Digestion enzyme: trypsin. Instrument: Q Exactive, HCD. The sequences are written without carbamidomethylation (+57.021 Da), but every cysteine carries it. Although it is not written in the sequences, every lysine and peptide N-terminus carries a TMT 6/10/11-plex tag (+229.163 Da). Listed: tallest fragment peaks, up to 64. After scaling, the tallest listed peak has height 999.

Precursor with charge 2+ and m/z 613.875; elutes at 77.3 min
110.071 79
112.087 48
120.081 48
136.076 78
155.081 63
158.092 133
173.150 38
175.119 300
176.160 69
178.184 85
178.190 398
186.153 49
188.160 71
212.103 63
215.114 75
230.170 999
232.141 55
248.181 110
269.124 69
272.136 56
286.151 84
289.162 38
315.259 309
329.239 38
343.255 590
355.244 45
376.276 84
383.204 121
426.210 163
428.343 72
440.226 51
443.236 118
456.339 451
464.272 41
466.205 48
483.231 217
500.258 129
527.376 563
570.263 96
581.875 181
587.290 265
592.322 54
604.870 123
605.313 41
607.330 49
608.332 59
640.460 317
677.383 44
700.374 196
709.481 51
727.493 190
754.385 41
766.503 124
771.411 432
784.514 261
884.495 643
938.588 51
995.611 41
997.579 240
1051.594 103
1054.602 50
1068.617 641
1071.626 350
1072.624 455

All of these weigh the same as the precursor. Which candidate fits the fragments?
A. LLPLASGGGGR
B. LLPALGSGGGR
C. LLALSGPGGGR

C

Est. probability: 0.99
Peak annotations:
mz,ion
112.087,imm R-NH3
155.081,int(GP)
158.092,y1-NH3
175.119,y1
212.103,int(GPG)
215.114,y2-NH3
230.170,cleaved tag
232.141,y2
269.124,int(GPGG)
272.136,y3-NH3
289.162,y3
315.259,a1
343.255,b1
426.210,y5-NH3
428.343,a2
443.236,y5
456.339,b2
483.231,y6-NH3
500.258,y6
527.376,b3
570.263,y7-NH3
587.290,y7
604.870,prec-H2O^2
640.460,b4
700.374,y8
709.481,b5-H2O
727.493,b5
754.385,y9-NH3
766.503,b6-H2O
771.411,y9
784.514,b6
884.495,y10
938.588,b8
995.611,b9